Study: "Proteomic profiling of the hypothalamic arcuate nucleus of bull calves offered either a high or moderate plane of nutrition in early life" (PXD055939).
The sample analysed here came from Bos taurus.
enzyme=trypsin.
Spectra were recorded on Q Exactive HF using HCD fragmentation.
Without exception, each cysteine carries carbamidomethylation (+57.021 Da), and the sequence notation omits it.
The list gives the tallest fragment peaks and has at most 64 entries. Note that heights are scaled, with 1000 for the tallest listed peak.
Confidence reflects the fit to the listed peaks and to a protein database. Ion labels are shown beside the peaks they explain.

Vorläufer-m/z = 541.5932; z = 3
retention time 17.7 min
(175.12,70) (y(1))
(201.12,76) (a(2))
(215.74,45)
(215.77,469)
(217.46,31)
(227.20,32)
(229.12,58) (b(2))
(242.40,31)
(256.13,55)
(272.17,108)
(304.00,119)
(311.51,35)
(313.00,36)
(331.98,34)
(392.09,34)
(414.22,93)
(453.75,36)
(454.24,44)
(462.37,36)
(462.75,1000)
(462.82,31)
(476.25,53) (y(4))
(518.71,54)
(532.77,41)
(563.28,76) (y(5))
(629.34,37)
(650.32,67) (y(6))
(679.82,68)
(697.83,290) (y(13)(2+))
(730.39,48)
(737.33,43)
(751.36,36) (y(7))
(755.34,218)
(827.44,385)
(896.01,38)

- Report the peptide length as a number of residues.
  Number of residues: 15.

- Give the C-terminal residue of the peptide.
  Arginine, written R.

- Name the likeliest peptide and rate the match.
  LDSDRTPSTSSTAER
Reliability: 99%

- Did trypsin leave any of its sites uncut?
  Cleavage was missed after R5, for a total of 1.

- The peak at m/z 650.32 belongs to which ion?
  Identity of m/z 650.32: y(6) - the last 6 residues (SSTAER), charge 1+.

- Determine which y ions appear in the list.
  y1, y4, y5, y6, y7 and y13.